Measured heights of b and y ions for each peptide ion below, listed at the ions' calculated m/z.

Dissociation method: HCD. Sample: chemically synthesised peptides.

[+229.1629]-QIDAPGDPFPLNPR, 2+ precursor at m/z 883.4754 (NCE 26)
1) 272.172=4 y(2)
2) 358.229=11 b(1)
3) 471.313=6 b(2)
4) 586.340=32 b(3)
5) 596.352=3 y(5)
6) 657.377=13 b(4)
7) 840.473=100 y(7)
8) 926.478=70 b(7)
9) 1109.574=7 y(10)
10) 1170.599=3 b(9)
11) 1180.611=13 y(11)
12) 1295.638=3 y(12)
13) 1408.722=3 y(13)
14) 1494.779=1 b(12)

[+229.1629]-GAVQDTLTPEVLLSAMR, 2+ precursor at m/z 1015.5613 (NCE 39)
1) 175.119=12 y(1)
2) 287.192=10 b(1)
3) 306.159=3 y(2)
4) 358.229=27 b(2)
5) 377.197=2 y(3)
6) 457.297=21 b(3)
7) 464.229=5 y(4)
8) 508.284=5 y(9)^2
9) 577.313=3 y(5)
10) 585.356=10 b(4)
11) 690.397=4 y(6)
12) 700.383=32 b(5)
13) 789.465=9 y(7)
14) 801.430=13 b(6)
15) 914.514=12 b(7)
16) 918.508=1 y(8)
17) 1015.560=100 y(9)
18) 1116.608=7 y(10)
19) 1229.692=5 y(11)
20) 1241.657=4 b(10)
21) 1330.740=20 y(12)
22) 1340.726=3 b(11)
23) 1445.767=6 y(13)
24) 1453.810=1 b(12)
25) 1573.825=5 y(14)
26) 1672.894=2 y(15)
27) 1856.004=1 b(16)

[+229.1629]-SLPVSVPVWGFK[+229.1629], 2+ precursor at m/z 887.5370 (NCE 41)
1) 317.202=100 b(1)
2) 376.276=30 y(1)
3) 430.286=72 b(2)
4) 523.344=15 y(2)
5) 527.339=7 b(3)
6) 580.366=36 y(3)
7) 626.407=20 b(4)
8) 713.440=37 b(5)
9) 766.445=30 y(4)
10) 812.508=11 b(6)
11) 865.513=4 y(5)
12) 909.561=1 b(7)
13) 962.566=37 y(6)
14) 1008.629=2 b(8)
15) 1061.635=2 y(7)
16) 1148.667=3 y(8)
17) 1344.788=3 y(10)

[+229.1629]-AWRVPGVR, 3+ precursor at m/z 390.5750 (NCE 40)
1) 175.119=76 y(1)
2) 214.634=9 y(4)^2
3) 274.187=5 y(2)
4) 301.207=60 b(1)
5) 322.198=42 b(3)^2
6) 331.209=28 y(3)
7) 342.219=3 y(6)^2
8) 371.732=5 b(4)^2
9) 420.258=3 b(5)^2
10) 428.262=100 y(4)
11) 448.769=16 b(6)^2
12) 487.287=33 b(2)
13) 498.303=4 b(7)^2
14) 527.330=25 y(5)
15) 643.388=2 b(3)
16) 896.530=2 b(6)

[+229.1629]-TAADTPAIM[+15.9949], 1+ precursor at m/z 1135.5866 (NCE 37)
1) 166.053=4 y(1)
2) 279.137=4 y(2)
3) 331.218=15 b(1)
4) 402.255=19 b(2)
5) 447.227=5 y(4)
6) 473.292=14 b(3)
7) 588.319=100 b(4)
8) 689.367=25 b(5)
9) 786.419=5 b(6)
10) 857.457=16 b(7)
11) 970.541=3 b(8)

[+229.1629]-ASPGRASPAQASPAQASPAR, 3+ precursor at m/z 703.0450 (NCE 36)
1) 172.108=2 y(3)^2
2) 175.119=50 y(1)
3) 246.156=2 y(2)
4) 301.207=25 b(1)
5) 343.209=20 y(3)
6) 349.711=21 b(5)^2
7) 385.230=2 b(6)^2
8) 388.239=25 b(2)
9) 399.217=21 y(8)^2
10) 428.746=20 b(7)^2
11) 430.241=12 y(4)
12) 442.733=7 y(9)^2
13) 501.278=21 y(5)
14) 512.790=12 b(9)^2
15) 542.314=4 b(4)
16) 576.820=41 b(10)^2
17) 612.338=39 b(11)^2
18) 626.326=7 y(13)^2
19) 629.337=18 y(6)
20) 655.854=82 b(12)^2
21) 700.374=18 y(7)
22) 739.899=36 b(14)^2
23) 797.426=100 y(8)
24) 803.929=57 b(15)^2
25) 839.447=100 b(16)^2
26) 856.484=5 b(7)
27) 860.448=34 y(18)^2
28) 882.963=68 b(17)^2
29) 884.458=54 y(9)
30) 903.964=45 y(19)^2
31) 955.496=48 y(10)
32) 967.008=34 b(19)^2
33) 1024.574=4 b(9)
34) 1083.554=25 y(11)
35) 1152.632=4 b(10)
36) 1154.591=12 y(12)
37) 1223.669=5 b(11)
38) 1251.644=30 y(13)
39) 1310.701=14 b(12)
40) 1338.676=11 y(14)
41) 1409.713=11 y(15)

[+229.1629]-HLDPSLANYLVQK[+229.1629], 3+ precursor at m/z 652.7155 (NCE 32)
1) 252.671=3 y(2)^2
2) 298.174=4 b(3)^2
3) 302.205=5 y(3)^2
4) 346.700=4 b(4)^2
5) 358.747=1 y(4)^2
6) 367.229=4 b(1)
7) 376.276=46 y(1)
8) 390.216=26 b(5)^2
9) 446.758=27 b(6)^2
10) 480.313=6 b(2)
11) 482.277=47 b(7)^2
12) 504.334=100 y(2)
13) 539.298=82 b(8)^2
14) 595.340=51 b(3)
15) 603.403=99 y(3)
16) 620.830=69 b(9)^2
17) 677.372=4 b(10)^2
18) 692.393=1 b(4)
19) 716.487=44 y(4)
20) 779.425=17 b(5)
21) 879.550=10 y(5)
22) 892.509=14 b(6)
23) 963.546=18 b(7)
24) 993.593=7 y(6)
25) 1064.630=4 y(7)
26) 1077.589=23 b(8)
27) 1240.652=8 b(9)
28) 1353.736=2 b(10)

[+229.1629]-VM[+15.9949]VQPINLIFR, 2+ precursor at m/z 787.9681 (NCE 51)
1) 175.119=95 y(1)
2) 322.187=28 y(2)
3) 329.239=100 b(1)
4) 435.271=6 y(3)
5) 476.274=40 b(2)
6) 548.355=12 y(4)
7) 575.342=16 b(3)
8) 662.398=8 y(5)
9) 703.401=19 b(4)
10) 775.482=2 y(6)
11) 872.535=13 y(7)
12) 1000.594=3 y(8)
13) 1027.581=1 b(7)
14) 1099.662=4 y(9)
15) 1140.665=2 b(8)